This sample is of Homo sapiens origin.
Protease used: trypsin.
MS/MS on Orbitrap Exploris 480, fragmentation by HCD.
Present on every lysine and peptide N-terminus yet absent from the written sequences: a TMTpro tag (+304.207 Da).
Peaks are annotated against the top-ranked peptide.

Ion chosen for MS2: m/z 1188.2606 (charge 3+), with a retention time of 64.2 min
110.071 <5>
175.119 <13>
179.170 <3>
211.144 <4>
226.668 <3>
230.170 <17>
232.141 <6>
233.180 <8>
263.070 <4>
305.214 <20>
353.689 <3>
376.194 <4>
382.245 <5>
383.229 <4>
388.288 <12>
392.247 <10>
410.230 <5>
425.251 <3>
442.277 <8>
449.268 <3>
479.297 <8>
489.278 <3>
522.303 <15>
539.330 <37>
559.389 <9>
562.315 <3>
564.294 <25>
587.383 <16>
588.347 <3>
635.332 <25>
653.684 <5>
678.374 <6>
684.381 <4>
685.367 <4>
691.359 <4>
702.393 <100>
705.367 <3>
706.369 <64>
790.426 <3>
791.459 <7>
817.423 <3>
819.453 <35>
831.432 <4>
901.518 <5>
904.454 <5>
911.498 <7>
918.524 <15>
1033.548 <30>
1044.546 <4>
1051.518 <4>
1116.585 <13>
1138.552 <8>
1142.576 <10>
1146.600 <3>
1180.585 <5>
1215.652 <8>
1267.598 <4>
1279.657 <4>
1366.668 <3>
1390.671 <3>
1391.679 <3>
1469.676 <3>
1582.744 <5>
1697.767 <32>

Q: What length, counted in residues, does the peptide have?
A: 28 residues long.

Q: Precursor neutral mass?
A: 3561.760 Da, where the mass equals 3 times (m/z − 1.00728).

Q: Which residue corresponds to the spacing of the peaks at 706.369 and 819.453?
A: The difference is 113.084, which corresponds to leucine or isoleucine (L/I), residue mass 113.084.

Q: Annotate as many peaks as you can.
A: 175.119 y1 +R | 232.141 y2 +G | 442.277 y4 +PL | 539.330 y5 +P | 702.393 y6 +Y | 817.423 y7 +D | 904.454 y8 +S | 1051.518 y9 +F | 1138.552 y10 +S | 1267.598 y11 +E | 1366.668 y12 +V | 1469.676 y13 +C | 1697.767 y15 +PM | 1142.576 y18++ +PGK | 392.247 b1 +S | 449.268 b2 +G | 564.294 b3 +D | 635.332 b4 +A | 706.369 b5 +A | 819.453 b6 +I | 918.524 b7 +V | 1033.548 b8 +D | 1180.585 b9 +M(ox) | 1279.657 b10 +V | 425.251 y4-NH3 | 522.303 y5-NH3 | 685.367 y6-NH3 | 1116.585 b9-CH4SO | 1215.652 b10-CH4SO | 678.374 a5 | 791.459 a6 | 211.144 int(PL) | 263.070 int(DM(ox)) | 587.383 int(PGK) | 305.214 tag ion

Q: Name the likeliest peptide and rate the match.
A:
* SGDAAIVDM(ox)VPGKPMCVESFSDYPPLGR (99%)